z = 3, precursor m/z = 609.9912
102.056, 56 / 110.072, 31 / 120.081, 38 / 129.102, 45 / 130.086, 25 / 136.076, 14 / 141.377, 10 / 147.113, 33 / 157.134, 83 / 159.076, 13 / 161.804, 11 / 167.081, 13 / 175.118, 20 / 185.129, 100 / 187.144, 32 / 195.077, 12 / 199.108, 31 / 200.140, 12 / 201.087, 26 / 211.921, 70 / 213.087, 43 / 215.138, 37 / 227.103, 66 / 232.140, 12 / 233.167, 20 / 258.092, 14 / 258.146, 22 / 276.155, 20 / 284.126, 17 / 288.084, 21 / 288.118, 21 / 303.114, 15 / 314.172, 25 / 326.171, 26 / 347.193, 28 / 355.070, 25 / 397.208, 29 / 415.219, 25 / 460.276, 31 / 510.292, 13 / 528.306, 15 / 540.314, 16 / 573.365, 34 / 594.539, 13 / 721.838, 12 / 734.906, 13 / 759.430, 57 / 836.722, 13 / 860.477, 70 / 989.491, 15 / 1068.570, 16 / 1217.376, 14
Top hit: LAETLVDPETGEILAEK - confident, 99%
Elemental formula: C80H134N18O30; Precursor error: +0.2 ppm; Cleavages seen: 11 of 16; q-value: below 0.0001; Taxon: Bacillus subtilis; Measured neutral mass: 1826.952 Da; Order not shown by the fragments: L1-A2, V6-E9, G11-E12
Assignments: 102.06 -> imm. E, 129.10 -> y1-18, 130.09 -> y1-17, 147.11 -> y1, 157.13 -> a2, 159.08 -> int(TG), 185.13 -> b2, 187.14 -> int(TL-28), 199.11 -> int(PE-28), 201.09 -> int(AE), 213.09 -> int(DP), 215.14 -> int(TL), 227.10 -> int(PE), 258.15 -> y2-18, 276.16 -> y2, 288.12 -> int(ETG), 314.17 -> b3, 347.19 -> y3, 397.21 -> b4-18, 415.22 -> b4, 460.28 -> y4, 510.29 -> b5-18, 528.31 -> b5, 573.37 -> y5, 759.43 -> y7, 860.48 -> y8, 1068.57 -> y10-18

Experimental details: The sample under study is from Bacillus subtilis subsp. subtilis str. 168. Sample details: strain: 168. The peptides result from digestion with trypsin. The instrument was Q Exactive.